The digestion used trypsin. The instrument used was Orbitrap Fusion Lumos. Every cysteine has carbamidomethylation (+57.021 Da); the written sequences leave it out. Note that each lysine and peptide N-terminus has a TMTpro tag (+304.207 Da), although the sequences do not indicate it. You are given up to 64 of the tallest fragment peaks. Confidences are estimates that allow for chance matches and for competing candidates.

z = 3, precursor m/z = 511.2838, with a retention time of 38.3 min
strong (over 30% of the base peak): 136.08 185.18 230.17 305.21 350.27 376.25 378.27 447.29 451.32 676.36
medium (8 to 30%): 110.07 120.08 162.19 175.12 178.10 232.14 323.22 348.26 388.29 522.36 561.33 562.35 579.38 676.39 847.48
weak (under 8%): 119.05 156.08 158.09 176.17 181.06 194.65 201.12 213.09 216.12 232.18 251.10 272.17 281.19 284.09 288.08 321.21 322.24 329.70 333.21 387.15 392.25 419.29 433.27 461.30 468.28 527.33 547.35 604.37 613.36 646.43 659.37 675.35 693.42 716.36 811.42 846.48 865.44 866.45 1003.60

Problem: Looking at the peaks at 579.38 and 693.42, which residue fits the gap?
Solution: The observed gap, 114.04, agrees with the residue mass of asparagine (N), 114.04.

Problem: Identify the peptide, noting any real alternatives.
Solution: AANDYNQK
Match confidence: 99%

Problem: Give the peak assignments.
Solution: y1 451.32 | y2 579.38 | y3 693.42 | b1 376.25 | b2 447.29 | b3 561.33 | b4 676.36 | y2-NH3 562.35 | y3-NH3 676.39 | a1 348.26 | a2 419.29 | Imm-Y 136.08 | whole tag 305.21

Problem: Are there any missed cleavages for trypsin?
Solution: None were missed.

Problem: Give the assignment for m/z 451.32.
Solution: That peak, m/z 451.32, is y1: the last residue (K), charge 1+.